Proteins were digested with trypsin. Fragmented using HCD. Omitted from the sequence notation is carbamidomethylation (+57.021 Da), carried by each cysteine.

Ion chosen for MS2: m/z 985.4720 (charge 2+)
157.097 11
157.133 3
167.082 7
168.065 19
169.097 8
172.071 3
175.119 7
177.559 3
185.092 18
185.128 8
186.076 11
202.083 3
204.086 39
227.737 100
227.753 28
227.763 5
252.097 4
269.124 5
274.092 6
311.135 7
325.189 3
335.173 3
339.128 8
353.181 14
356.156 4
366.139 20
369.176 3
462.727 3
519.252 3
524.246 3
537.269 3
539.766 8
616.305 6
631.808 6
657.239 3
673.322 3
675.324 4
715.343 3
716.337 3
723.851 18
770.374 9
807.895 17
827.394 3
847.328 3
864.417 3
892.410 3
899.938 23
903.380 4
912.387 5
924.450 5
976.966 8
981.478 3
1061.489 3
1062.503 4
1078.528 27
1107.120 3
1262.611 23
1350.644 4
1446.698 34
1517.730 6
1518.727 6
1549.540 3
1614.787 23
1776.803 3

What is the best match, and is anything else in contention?
GNPSPAPSPSPGPGPGPGASER
ID confidence: 99%

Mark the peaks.
157.097 internal PS-CO; 167.082 internal PS-H2O; 169.097 internal PA; 172.071 b2; 175.119 y1; 185.092 internal PS; 252.097 b3-NH3; 269.124 b3; 339.128 b4-NH3; 353.181 internal PSPA; 356.156 b4; 369.176 internal PSPS; 519.252 y5; 524.246 b6; 537.269 internal PSPAPS; 539.766 y12^2; 616.305 y6; 631.808 y14^2; 673.322 y7; 675.324 y15^2; 715.343 y16-NH3^2; 723.851 y16^2; 770.374 y8; 807.895 y18^2; 827.394 y9; 864.417 a10; 892.410 b10; 899.938 y20^2; 924.450 y10; 976.966 parent-NH3^2; 981.478 y11; 1061.489 y12-NH3; 1078.528 y12; 1262.611 y14; 1446.698 y16; 1517.730 y17; 1518.727 y17+i; 1614.787 y18

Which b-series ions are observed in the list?
b2, b3, b4, b6 and b10.

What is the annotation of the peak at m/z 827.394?
That's y9 at m/z 827.394, in other words the last 9 residues (GPGPGASER), charge 1+.

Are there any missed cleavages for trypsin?
No missed cleavages.